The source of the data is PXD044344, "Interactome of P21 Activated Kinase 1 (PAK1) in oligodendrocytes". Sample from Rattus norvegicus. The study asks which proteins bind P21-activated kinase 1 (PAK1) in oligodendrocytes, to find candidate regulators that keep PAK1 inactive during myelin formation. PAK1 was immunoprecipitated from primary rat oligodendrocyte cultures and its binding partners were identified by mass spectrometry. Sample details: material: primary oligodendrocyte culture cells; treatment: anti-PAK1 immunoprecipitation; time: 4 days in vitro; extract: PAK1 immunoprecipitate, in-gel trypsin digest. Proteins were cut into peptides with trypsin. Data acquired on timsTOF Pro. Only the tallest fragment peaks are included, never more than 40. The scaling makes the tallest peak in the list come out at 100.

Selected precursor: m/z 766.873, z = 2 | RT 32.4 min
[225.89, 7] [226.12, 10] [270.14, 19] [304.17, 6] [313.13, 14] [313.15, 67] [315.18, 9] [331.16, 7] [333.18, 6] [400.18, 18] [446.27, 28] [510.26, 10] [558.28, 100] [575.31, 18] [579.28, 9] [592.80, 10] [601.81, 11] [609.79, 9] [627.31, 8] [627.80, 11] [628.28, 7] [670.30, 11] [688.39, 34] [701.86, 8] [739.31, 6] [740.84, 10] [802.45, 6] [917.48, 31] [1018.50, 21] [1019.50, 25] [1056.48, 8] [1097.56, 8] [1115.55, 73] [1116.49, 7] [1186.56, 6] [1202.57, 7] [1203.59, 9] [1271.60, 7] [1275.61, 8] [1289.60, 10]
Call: [Carbamyl]-SLSSPTDNLELSAR
Assignment confidence: 0.90
Not ruled out: none found
PTMs: carbamylation on the N-terminus
Molecular formula: C62H105N19O26
Bonds covered: 11 of 13
Order not shown by the fragments: S12-R14
Peak assignments: y3 (333.18) | y4 (446.27) | y5 (575.31) | y6 (688.39) | y7 (802.45) | y8 (917.48) | y9 (1018.50) | y10 (1115.55) | y10++ (558.28) | y11 (1202.57) | y11++ (601.81) | y12 (1289.60) | y13++ (701.86) | b3 (331.16) | y3-H2O (315.18) | y10-H2O (1097.56) | y11-H2O++ (592.80) | y12-H2O (1271.60) | b2-H2O (226.12) | b3-H2O (313.15) | b4-H2O (400.18) | int(PTDNLE) (670.30) | y11 13C (1203.59)